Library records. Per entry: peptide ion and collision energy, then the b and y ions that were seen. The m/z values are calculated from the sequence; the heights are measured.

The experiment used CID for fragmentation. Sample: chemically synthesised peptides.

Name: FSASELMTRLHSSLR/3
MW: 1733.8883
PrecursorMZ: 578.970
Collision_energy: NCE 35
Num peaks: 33
175.119 7 y1
231.637 1 y4(2+)
235.108 55 b2
288.203 53 y2
300.167 13 y5(2+)
306.145 5 b3
356.709 7 y6(2+)
375.235 21 y3
393.177 9 b4
434.759 18 y7(2+)
462.267 64 y4
485.283 71 y8(2+)
512.250 33 b9(2+)
522.219 20 b5
550.803 149 y9(2+)
599.326 55 y5
607.345 139 y10(2+)
635.304 8 b6
637.322 40 b11(2+)
671.867 181 y11(2+)
680.838 5 b12(2+)
712.410 22 y6
715.383 478 y12(2+)
724.354 19 b13(2+)
750.901 999 y13(2+)
766.344 15 b7
780.896 10 b14(2+)
794.417 455 y14(2+)
868.511 3 y7
969.559 1 y8
1023.493 3 b9
1136.577 10 b10
1360.668 1 b12

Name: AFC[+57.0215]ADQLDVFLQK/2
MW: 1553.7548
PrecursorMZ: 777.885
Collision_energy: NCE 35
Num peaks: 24
379.143 195 b3
388.255 238 y3
431.755 1 y7(2+)
450.181 60 b4
495.785 6 y8(2+)
535.324 999 y4
553.298 6 y9(2+)
588.817 33 y10(2+)
634.392 256 y5
693.266 143 b6
742.366 37 y12(2+)
749.419 665 y6
806.350 285 b7
862.503 461 y7
921.377 155 b8
990.562 305 y8
1020.445 590 b9
1105.589 553 y9
1167.514 253 b10
1176.626 476 y10
1280.598 187 b11
1336.657 128 y11
1408.657 169 b12
1483.725 1 y12

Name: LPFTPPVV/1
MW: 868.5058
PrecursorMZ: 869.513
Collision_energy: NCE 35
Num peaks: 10
314.207 61 y3
358.213 7 b3
411.260 999 y4
459.260 60 b4
512.308 242 y5
556.313 35 b5
653.366 8 b6
659.376 22 y6
752.434 306 b7
756.429 71 y7

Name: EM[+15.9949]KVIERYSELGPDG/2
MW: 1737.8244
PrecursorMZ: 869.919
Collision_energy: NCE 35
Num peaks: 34
277.085 10 b2
288.119 162 y3
345.140 262 y4
405.180 11 b3
458.225 225 y5
497.235 6 y9(2+)
504.249 45 b4
533.273 8 b8(2+)
561.757 2 y10(2+)
576.790 4 b9(2+)
587.267 58 y6
617.333 17 b5
618.299 7 y11(2+)
641.311 24 b10(2+)
674.299 91 y7
697.853 104 b11(2+)
726.364 100 b12(2+)
731.880 195 y13(2+)
746.375 23 b6
774.890 37 b13(2+)
805.398 227 y14(2+)
832.403 999 b14(2+)
902.476 43 b7
993.464 155 y9
1065.540 72 b8
1122.506 234 y10
1152.572 84 b9
1235.590 322 y11
1281.614 241 b10
1334.659 144 y12
1394.698 364 b11
1451.720 197 b12
1462.754 34 y13
1548.773 1 b13

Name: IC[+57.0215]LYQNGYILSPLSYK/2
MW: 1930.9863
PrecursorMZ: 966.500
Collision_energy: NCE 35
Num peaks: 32
274.122 10 b2
310.176 72 y2
387.206 96 b3
397.208 91 y3
510.292 34 y4
542.308 55 y9(2+)
550.269 139 b4
607.345 643 y5
678.328 145 b5
691.869 96 y12(2+)
694.377 999 y6
773.401 22 y13(2+)
792.371 182 b6
807.461 608 y7
829.943 218 y14(2+)
849.392 130 b7
909.958 209 y15(2+)
920.545 777 y8
1012.456 132 b8
1083.609 144 y9
1125.540 190 b9
1140.630 332 y10
1238.624 360 b10
1254.673 593 y11
1325.656 220 b11
1382.731 363 y12
1422.709 20 b12
1535.793 87 b13
1545.795 244 y13
1622.825 56 b14
1658.879 159 y14
1785.888 62 b15

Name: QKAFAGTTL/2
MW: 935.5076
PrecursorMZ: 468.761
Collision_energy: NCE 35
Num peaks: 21
132.102 11 y1
233.150 645 y2
238.137 14 b4(2+)
257.161 31 b2
273.655 13 b5(2+)
302.166 22 b6(2+)
328.198 381 b3
334.197 198 y3
352.690 62 b7(2+)
391.219 401 y4
403.214 999 b8(2+)
404.732 55 y8(2+)
462.256 299 y5
475.266 65 b4
546.303 195 b5
603.325 77 b6
609.324 249 y6
680.361 744 y7
704.373 426 b7
805.420 246 b8
808.456 189 y8